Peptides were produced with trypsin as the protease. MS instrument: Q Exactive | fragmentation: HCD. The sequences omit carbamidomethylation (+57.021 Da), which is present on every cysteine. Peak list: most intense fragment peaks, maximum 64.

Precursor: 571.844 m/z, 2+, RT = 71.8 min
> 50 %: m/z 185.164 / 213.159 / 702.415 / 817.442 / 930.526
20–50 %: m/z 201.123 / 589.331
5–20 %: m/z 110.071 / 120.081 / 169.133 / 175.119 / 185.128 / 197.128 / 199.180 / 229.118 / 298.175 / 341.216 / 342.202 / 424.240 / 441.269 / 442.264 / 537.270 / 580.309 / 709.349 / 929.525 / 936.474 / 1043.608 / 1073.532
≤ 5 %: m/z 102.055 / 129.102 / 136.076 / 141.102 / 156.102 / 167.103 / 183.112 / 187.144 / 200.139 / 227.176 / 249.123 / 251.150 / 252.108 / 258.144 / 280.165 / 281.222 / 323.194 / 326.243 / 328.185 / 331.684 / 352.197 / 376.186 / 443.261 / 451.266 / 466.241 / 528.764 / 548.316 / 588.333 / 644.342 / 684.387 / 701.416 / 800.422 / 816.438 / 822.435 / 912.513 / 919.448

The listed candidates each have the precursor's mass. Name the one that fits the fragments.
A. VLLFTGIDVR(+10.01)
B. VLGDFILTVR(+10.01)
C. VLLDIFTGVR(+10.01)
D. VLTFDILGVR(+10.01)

C, peptide VLLDIFTGVR(+10.01).

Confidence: very high
Ion assignments: imm F = 120.081, y1 = 185.128, a2 = 185.164, internal LL-CO = 199.180, internal LD-CO = 201.123, b2 = 213.159, internal LL = 227.176, internal LD = 229.118, internal FT = 249.123, internal TGV = 258.144, b3 = 326.243, y3 = 341.216, internal LLD = 342.202, internal DIF = 376.186, b4 = 441.269, y4 = 442.264, y5 = 589.331, b6 = 701.416, y6 = 702.415, y7-NH3 = 800.422, y7 = 817.442, y8-H2O = 912.513, y8 = 930.526, y9 = 1043.608